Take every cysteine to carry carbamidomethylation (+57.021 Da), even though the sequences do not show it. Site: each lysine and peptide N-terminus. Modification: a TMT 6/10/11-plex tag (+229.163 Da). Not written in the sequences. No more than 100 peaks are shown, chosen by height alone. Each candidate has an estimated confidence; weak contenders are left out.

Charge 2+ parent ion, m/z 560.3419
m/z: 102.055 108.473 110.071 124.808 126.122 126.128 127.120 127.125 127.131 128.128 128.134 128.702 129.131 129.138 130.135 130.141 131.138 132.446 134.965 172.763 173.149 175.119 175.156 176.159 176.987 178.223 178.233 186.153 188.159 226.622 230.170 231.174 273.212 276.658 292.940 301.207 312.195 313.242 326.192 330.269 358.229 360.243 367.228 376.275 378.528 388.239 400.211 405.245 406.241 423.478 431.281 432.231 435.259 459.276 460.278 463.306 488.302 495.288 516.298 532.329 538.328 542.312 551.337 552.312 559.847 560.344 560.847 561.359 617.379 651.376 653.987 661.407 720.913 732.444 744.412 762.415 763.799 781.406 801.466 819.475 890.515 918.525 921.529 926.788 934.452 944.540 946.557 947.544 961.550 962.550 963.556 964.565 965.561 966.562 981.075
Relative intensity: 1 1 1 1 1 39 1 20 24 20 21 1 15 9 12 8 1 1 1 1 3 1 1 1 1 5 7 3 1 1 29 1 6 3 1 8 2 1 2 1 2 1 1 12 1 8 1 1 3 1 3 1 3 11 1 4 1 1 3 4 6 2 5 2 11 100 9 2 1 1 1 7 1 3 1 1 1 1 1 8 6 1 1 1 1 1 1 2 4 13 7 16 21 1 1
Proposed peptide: ASATPSK [good]
Mods: only the fixed ones; Mass error: -0.8 ppm; Share of listed intensity explained: 71%; Bond coverage: 5 of 6; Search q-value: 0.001; From protein: Aspartate--tRNA ligase, mitochondrial (Dars2, Q3KRD0); Species: Rattus norvegicus; Measured neutral mass: 1118.669 Da; Order taken from the database: T4-P5
Assigned peaks: tag reporter 126.122 | tag reporter 126.128 | tag reporter 127.120 | tag reporter 127.125 | tag reporter 127.131 | tag reporter 128.128 | tag reporter 128.134 | tag reporter 129.131 | tag reporter 129.138 | tag reporter 130.135 | tag reporter 130.141 | tag reporter 131.138 | intact tag 230.170 | intact tag iso1 231.174 | a1+ 273.212 | b1+ 301.207 | a2+ 360.243 | y1+ 376.275 | b2+ 388.239 | a3+ 431.281 | b3+ 459.276 | b3+ iso1 460.278 | y2+ 463.306 | b4-H2O+ 542.312 | precursor-H2O++ 551.337 | precursor++ 560.344 | precursor++ iso1 560.847 | y4+ 661.407 | y5+ 732.444 | b6+ 744.412 | y6-H2O+ 801.466 | y6+ 819.475

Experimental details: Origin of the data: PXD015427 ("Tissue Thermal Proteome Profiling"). The sample was prepared from Rattus norvegicus. The proteins underwent trypsin digestion. Fragmentation: HCD; instrument: Q Exactive.